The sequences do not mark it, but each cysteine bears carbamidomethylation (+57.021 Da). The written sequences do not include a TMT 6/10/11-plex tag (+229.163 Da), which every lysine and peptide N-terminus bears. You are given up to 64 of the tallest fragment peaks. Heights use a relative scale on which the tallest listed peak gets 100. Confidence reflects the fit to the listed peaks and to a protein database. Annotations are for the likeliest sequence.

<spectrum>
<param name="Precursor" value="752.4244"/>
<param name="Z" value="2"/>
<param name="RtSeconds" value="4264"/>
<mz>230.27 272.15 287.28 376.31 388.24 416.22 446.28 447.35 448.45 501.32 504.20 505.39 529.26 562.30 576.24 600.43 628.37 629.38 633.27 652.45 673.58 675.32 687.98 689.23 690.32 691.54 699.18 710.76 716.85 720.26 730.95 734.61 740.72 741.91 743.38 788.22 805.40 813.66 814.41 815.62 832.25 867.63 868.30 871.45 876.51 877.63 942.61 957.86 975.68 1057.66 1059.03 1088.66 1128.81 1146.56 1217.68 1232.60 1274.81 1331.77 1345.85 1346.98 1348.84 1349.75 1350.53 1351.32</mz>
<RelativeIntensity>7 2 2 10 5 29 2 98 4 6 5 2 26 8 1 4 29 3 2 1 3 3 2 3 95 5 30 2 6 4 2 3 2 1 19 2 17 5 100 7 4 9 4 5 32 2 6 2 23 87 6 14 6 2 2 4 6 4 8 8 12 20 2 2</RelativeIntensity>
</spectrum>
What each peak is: 376.31 -> y1 +K, 447.35 -> y2 +A, 562.30 -> y3 +N(deam), 633.27 -> y4 +A, 690.32 -> y5 +G, 805.40 -> y6 +D, 876.51 -> y7 +A, 975.68 -> y8 +V, 1088.66 -> y9 +I, 287.28 -> b1 +G, 416.22 -> b2 +E, 529.26 -> b3 +I, 628.37 -> b4 +V, 699.18 -> b5 +A, 814.41 -> b6 +D, 871.45 -> b7 +G, 942.61 -> b8 +A, 1057.66 -> b9 +N(deam), 388.24 -> a2, 501.32 -> a3, 743.38 -> precursor-H2O++, 448.45 -> y2 M+1, 629.38 -> b4 M+1, 877.63 -> y7 M+1
Top hit: GEIVADGAN(deam)AK (confidence 99%)
Modified residues: deamidation on N9 | Theoretical neutral mass: 1502.8346 Da | Cleavages seen: 10 of 10 | Protein match: 60S ribosomal protein L10 (PAPYR_5334, A0ABQ8UHV8) | Residues: 188-198 | Species: Paratrimastix pyriformis | Neutral mass: 1502.834 Da

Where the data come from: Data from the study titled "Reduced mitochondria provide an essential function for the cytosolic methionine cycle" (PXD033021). Sample organism: Paratrimastix pyriformis. Experimental condition: material: cells; tmt channels: differential centrifugation subcellular fractions (LOPIT). The digestion used trypsin. Measured on Orbitrap Fusion (CID). MS2 resolution: low (0.5 m/z tolerance).